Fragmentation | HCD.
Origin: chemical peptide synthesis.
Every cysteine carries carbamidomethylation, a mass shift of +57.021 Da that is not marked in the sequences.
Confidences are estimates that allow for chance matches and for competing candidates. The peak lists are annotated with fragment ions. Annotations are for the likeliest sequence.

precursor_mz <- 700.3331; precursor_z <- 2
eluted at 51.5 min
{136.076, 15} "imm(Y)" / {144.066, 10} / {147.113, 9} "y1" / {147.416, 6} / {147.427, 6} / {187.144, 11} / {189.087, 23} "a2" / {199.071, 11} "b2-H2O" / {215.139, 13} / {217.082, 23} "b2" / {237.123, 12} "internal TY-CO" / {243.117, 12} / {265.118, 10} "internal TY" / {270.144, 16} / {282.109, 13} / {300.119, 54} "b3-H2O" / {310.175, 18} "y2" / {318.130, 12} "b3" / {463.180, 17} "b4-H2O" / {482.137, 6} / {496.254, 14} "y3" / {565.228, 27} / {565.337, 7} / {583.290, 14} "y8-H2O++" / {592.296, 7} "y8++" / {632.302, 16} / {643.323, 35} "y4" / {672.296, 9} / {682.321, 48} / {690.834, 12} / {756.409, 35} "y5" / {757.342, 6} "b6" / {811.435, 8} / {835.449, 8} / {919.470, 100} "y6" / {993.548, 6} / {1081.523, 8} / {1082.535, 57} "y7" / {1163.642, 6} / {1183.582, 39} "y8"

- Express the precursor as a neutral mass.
  By the relation M = (m/z − 1.00728) × 2, M is 1398.652 Da.

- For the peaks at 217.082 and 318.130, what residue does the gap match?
  It works out to 101.048, which fits threonine (T) (residue mass 101.048).

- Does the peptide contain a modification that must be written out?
  The answer is no.

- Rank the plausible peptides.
  DTTYYLFWYK, near certain

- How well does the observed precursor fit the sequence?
  Compared with the calculated m/z (700.3321), the error amounts to +1.5 ppm.

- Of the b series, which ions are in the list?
  b2, b3 and b6.